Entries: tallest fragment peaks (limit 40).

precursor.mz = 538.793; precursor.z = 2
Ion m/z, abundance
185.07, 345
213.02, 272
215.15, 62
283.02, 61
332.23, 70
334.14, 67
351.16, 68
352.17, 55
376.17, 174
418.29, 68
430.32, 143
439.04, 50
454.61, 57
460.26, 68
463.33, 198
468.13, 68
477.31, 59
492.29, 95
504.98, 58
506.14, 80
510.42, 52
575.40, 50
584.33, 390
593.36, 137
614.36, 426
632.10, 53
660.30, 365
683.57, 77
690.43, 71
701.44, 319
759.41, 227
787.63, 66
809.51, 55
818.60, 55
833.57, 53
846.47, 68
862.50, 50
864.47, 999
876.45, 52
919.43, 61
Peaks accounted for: 185.07 (a2+), 213.02 (b2+), 376.17 (b3+), 463.33 (b4+), 614.36 (y5+), 701.44 (y6+), 846.47 (y7-H2O+), 864.47 (y7+)
Proposed peptide: IVYSPEVNR (confidence 90%)
Mods: none
Formula: C48H77N13O15
Monoisotopic mass: 1075.5662 Da
Intensity explained: 49%
Bond coverage: 3 of 8
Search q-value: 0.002
Neutral mass: 1075.571 Da
Order not fixed by the main ion series: I1-V2, P5-R9

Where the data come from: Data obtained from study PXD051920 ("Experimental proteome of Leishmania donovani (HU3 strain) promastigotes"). This one is from Leishmania donovani. Sample details: strain: HU3; material: promastigote cells; time: mid-logarithmic growth phase; medium: RPMI with 10% fetal bovine serum and hemin. Digested with trypsin. Instrument | LTQ Orbitrap Velos. Expect fragment mass errors of up to 0.5 m/z.